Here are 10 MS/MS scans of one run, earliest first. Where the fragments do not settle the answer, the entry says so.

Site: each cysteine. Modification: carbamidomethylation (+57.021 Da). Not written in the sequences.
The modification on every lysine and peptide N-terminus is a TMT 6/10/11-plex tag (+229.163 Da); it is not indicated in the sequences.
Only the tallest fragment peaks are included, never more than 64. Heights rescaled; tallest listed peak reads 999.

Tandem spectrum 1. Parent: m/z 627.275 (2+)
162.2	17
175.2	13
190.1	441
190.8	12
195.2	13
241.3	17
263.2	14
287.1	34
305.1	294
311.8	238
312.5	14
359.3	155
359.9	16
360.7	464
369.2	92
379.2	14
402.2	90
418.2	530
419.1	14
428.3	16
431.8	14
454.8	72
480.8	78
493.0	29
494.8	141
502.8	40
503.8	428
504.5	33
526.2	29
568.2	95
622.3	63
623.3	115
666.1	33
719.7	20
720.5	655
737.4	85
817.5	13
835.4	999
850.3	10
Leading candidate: unidentified

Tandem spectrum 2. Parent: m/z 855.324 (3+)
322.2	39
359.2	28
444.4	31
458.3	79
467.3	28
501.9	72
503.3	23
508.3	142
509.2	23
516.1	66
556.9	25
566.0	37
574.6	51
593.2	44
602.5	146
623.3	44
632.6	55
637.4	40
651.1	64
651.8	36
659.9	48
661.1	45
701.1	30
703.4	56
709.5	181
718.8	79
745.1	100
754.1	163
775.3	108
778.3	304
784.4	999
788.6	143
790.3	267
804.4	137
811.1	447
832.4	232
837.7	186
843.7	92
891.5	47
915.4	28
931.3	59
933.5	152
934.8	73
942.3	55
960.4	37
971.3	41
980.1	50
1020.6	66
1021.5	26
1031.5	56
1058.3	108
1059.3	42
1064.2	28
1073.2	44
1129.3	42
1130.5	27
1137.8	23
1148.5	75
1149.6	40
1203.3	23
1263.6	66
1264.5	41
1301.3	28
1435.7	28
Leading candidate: EVGSTETSQDGDAS(+79.97)SS(+79.97)EGEM(+15.99)R
Est. probability: 0.45
Other candidates: EVGSTETSQDGDASS(+79.97)S(+79.97)EGEM(+15.99)R, probability 0.30; EVGSTETSQDGDAS(+79.97)S(+79.97)SEGEM(+15.99)R, probability 0.25
The site of the modification is ambiguous.
Annotated peaks (first sequence): 322.2 (y2), 359.2 (b1), 458.3 (b2), 508.3 (y4), 509.2 (y4 iso1), 602.5 (b4 or y11-H3PO4++), 637.4 (y5), 659.9 (y12-H3PO4++), 703.4 (b5), 709.5 (b12-H2O++), 745.1 (b13-H2O++), 754.1 (b13++), 788.6 (b14-H3PO4++), 804.4 (y6 or a6), 832.4 (b6), 837.7 (b14++), 891.5 (y7), 931.3 (y16++), 933.5 (b7), 960.4 (y8-H3PO4), 980.1 (b17-H3PO4++), 1020.6 (b8), 1021.5 (b8 iso1), 1031.5 (y9-H3PO4), 1058.3 (y8), 1059.3 (y8 iso1), 1073.2 (b19-H3PO4++), 1129.3 (y9), 1130.5 (b9-H2O), 1148.5 (b9), 1149.6 (b9 iso1), 1263.6 (b10), 1264.5 (b10 iso1), 1435.7 (b12)

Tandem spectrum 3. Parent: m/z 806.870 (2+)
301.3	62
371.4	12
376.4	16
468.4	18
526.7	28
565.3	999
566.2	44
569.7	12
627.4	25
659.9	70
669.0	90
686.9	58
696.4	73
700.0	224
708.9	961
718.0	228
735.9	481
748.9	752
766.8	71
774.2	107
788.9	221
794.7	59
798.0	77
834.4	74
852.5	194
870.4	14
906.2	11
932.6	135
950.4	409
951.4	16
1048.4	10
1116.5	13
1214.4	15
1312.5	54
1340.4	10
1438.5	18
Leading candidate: APQTS(+79.97)SS(+79.97)PPPVR
Est. probability: 0.70
Other candidates: APQTSS(+79.97)S(+79.97)PPPVR, probability 0.10; APQTS(+79.97)S(+79.97)SPPPVR, probability 0.10; APQT(+79.97)SSS(+79.97)PPPVR, probability 0.05
The site of the modification is ambiguous.
Annotated peaks (first sequence): 301.3 (b1), 468.4 (y4), 565.3 (y5), 566.2 (y5 iso1), 627.4 (b4), 696.4 (b5-H3PO4), 798.0 (precursor-H2O++), 950.4 (b7-H3PO4), 951.4 (b7-H3PO4 iso1), 1048.4 (b7), 1312.5 (y11)

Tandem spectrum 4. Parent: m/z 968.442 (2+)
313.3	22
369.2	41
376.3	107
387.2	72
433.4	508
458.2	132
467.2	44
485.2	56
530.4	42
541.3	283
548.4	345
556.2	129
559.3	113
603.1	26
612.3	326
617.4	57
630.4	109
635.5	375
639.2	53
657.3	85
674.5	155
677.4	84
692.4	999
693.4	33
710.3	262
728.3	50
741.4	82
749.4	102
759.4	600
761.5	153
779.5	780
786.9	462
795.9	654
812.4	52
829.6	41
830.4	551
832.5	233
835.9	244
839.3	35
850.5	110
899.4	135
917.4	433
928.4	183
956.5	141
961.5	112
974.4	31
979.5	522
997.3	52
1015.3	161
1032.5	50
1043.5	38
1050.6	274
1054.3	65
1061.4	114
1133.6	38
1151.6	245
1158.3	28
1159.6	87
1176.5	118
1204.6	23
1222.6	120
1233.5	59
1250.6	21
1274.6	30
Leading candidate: no reliable match

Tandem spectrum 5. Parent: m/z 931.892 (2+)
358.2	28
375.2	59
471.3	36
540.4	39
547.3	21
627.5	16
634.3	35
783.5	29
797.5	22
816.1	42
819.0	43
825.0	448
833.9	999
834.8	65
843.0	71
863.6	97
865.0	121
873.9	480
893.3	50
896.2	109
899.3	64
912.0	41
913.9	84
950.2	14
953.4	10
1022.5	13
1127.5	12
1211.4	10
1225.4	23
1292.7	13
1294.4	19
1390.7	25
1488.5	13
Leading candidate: QLS(+79.97)SSSS(+79.97)YSGDISR
Est. probability: 0.40
Other candidates: QLS(+79.97)SSS(+79.97)SYSGDISR, probability 0.25; QLS(+79.97)SS(+79.97)SSYSGDISR, probability 0.15; none of these, probability 0.20
The site of the modification is ambiguous.
Annotated peaks (first sequence): 375.2 (y3), 471.3 (b2), 540.4 (b3-H3PO4), 547.3 (y5), 627.5 (b4-H3PO4), 634.3 (y6), 797.5 (y7), 899.3 (b6), 953.4 (y9-H3PO4), 1127.5 (y11-H3PO4), 1211.4 (b8-H2O), 1225.4 (y11), 1294.4 (y12-H3PO4), 1390.7 (b11-H3PO4)

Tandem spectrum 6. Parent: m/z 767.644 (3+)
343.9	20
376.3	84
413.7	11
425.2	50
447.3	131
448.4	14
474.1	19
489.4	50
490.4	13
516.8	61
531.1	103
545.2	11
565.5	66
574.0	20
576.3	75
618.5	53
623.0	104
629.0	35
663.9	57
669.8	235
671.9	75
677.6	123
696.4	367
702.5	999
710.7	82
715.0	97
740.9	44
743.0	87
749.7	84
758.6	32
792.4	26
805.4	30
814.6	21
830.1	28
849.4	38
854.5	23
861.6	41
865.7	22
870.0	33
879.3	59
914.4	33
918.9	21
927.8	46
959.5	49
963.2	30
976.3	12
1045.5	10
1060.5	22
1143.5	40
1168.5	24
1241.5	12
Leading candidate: no peptide assigned

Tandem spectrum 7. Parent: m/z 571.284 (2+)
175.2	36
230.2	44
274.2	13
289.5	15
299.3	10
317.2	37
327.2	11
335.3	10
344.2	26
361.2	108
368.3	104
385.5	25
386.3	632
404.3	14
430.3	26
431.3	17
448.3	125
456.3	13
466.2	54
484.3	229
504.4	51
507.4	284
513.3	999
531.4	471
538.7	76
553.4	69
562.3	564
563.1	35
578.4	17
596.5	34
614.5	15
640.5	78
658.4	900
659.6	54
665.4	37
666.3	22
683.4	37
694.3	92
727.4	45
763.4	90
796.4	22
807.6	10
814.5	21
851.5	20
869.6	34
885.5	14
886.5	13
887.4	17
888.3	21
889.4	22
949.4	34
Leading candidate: SS(+79.97)PLSWR
Est. probability: 0.85
Other candidates: none of these, probability 0.15
Annotated peaks: 175.2 (y1), 317.2 (b1), 344.2 (y2-NH3), 361.2 (y2), 386.3 (b2-H3PO4), 430.3 (y3-H2O), 448.3 (y3), 466.2 (b2-H2O), 484.3 (b2), 553.4 (a3), 562.3 (precursor-H2O++), 596.5 (b4-H3PO4), 640.5 (y5-H2O), 658.4 (y5), 659.6 (y5 iso1), 683.4 (b5-H3PO4), 694.3 (b4), 727.4 (y6-H3PO4), 763.4 (b5-H2O), 869.6 (b6-H3PO4), 949.4 (b6-H2O)

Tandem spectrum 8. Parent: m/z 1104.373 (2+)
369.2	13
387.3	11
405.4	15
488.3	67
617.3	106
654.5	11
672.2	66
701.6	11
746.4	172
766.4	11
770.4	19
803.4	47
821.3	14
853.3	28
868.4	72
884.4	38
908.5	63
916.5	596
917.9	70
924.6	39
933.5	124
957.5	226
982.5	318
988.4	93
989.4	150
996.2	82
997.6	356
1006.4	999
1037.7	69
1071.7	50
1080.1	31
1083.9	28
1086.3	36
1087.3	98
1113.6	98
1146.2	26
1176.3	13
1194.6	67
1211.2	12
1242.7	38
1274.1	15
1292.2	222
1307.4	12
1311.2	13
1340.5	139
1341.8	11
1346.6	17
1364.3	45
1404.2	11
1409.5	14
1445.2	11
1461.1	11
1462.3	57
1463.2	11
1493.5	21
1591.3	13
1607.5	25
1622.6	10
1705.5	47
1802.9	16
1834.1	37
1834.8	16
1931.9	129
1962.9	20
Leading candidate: no peptide assigned

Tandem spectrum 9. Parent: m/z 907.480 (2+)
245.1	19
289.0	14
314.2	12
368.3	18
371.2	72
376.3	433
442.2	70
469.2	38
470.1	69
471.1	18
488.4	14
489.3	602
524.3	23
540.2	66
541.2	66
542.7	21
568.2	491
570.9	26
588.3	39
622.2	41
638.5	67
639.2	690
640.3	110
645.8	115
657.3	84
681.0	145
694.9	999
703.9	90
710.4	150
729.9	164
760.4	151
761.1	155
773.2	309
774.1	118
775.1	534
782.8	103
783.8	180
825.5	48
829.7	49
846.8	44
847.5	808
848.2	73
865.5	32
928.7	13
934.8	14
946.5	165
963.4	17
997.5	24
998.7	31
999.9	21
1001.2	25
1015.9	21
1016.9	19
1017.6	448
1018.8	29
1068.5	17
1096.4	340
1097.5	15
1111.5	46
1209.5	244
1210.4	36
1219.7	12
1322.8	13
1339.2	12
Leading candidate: SATT(+79.97)YIT(+79.97)VLVK
Est. probability: 0.25
Other candidates: VS(+79.97)GSQVEVNDIK via the M+1 peak, probability 0.15; SATTY(+79.97)IT(+79.97)VLVK, probability 0.05; S(+79.97)ATTYIT(+79.97)VLVK, probability 0.05; none of these, probability 0.50
Annotated peaks (first sequence): 376.3 (y1), 489.3 (b3), 588.3 (y3), 946.5 (b6)

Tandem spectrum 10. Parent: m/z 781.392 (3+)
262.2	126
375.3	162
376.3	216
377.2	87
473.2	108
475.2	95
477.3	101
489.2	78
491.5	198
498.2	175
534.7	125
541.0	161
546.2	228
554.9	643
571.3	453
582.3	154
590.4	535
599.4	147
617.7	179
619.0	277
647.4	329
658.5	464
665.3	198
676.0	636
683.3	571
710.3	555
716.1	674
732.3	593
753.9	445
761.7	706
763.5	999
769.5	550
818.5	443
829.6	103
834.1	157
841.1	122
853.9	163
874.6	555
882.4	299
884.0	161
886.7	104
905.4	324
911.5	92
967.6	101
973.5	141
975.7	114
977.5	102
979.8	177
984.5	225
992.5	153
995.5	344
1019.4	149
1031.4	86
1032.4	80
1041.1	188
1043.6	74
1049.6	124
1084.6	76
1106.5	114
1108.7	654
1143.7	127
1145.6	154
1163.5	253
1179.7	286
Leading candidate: S(+79.97)GSIVELIAGGGSSCSPVLSR
Est. probability: 0.55
Other candidates: SGS(+79.97)IVELIAGGGSSCSPVLSR, probability 0.40
The site of the modification is ambiguous.
Annotated peaks (first sequence): 262.2 (y2), 375.3 (y3), 571.3 (y5), 582.3 (y12++), 617.7 (y13++), 619.0 (b10++), 647.4 (b11++), 658.5 (y6), 676.0 (b12++), 753.9 (b14-H2O++), 818.5 (y7), 834.1 (b15-H2O++), 882.4 (b6), 886.7 (b16++), 905.4 (y8), 967.6 (a7), 973.5 (y20++), 975.7 (b18-H2O++), 977.5 (b7-H2O), 984.5 (b18++), 992.5 (y9), 995.5 (b7), 1041.1 (b19++), 1049.6 (y10), 1084.6 (b20++), 1106.5 (y11), 1108.7 (b8), 1163.5 (y12), 1179.7 (b9)

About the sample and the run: Species of origin: Homo sapiens. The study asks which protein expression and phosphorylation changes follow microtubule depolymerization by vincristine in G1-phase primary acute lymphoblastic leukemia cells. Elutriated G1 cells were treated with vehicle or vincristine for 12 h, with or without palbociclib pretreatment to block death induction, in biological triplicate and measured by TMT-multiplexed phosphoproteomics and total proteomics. RIPA lysis, FASP trypsin/LysC digestion, TMT10-plex labelling, TiO2 and Fe-NTA phosphopeptide enrichment, basic pH RP fractionation into 18 super-fractions, nanoLC C18, Orbitrap Fusion Lumos SPS-MS3. Sample details: strain: ALL-5 primary acute lymphoblastic leukemia cells; material: cells (G1 phase, elutriated); health: acute lymphoblastic leukemia; medium: Iscove's Modified Dulbecco's Medium with supplements; extract: phosphopeptide enriched (TiO2 and Fe-NTA). Digested with trypsin. Source instrument: Orbitrap Fusion Lumos. Fragment m/z values are accurate only to about 0.5.